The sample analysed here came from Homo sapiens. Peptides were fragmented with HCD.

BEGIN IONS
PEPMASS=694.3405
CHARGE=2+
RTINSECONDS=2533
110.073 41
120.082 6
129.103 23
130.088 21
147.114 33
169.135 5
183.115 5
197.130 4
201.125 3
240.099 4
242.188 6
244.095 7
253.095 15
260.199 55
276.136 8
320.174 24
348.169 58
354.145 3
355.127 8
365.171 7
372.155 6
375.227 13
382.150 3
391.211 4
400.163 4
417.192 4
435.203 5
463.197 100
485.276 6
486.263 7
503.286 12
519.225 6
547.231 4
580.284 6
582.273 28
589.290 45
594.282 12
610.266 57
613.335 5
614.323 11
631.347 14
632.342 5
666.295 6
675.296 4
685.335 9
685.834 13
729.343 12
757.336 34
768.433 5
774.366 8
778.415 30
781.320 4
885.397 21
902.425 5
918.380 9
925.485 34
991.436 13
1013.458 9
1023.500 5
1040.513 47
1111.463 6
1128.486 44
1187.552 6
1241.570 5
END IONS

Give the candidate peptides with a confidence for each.
[Gln->pyro-Glu]-QVHDFFQQDLK
Conf.: near certain, 99%
Runners-up: none close

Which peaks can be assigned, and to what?
147.114 (y1), 260.199 (y2), 375.227 (y3), 503.286 (y4), 631.347 (y5), 778.415 (y6), 925.485 (y7), 1040.513 (y8), 589.290 (y9++), 348.169 (b3), 463.197 (b4), 610.266 (b5), 757.336 (b6), 885.397 (b7), 1013.458 (b8), 1128.486 (b9), 1241.570 (b10), 129.103 (y1-H2O), 130.088 (y1-NH3), 242.188 (y2-H2O), 485.276 (y4-H2O), 486.263 (y4-NH3), 613.335 (y5-H2O), 614.323 (y5-NH3), 580.284 (y9-H2O++), 1111.463 (b9-NH3), 183.115 (a2), 320.174 (a3), 435.203 (a4), 582.273 (a5), 729.343 (a6), 685.335 (precursor-H2O++), 685.834 (precursor-NH3++), 244.095 (int(QD)), 253.095 (int(HD)), 276.136 (int(FQ)), 372.155 (int(QQD)), 400.163 (int(HDF)), 519.225 (int(FQQD)), 547.231 (int(HDFF)), 110.073 (immonium H), 120.082 (immonium F)

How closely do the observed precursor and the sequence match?
By calculation the m/z is 694.3357, which means an error of +6.9 ppm.

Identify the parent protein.
Voltage-dependent calcium channel gamma-4 subunit (CACNG4, Q9UBN1), residues 302 to 312.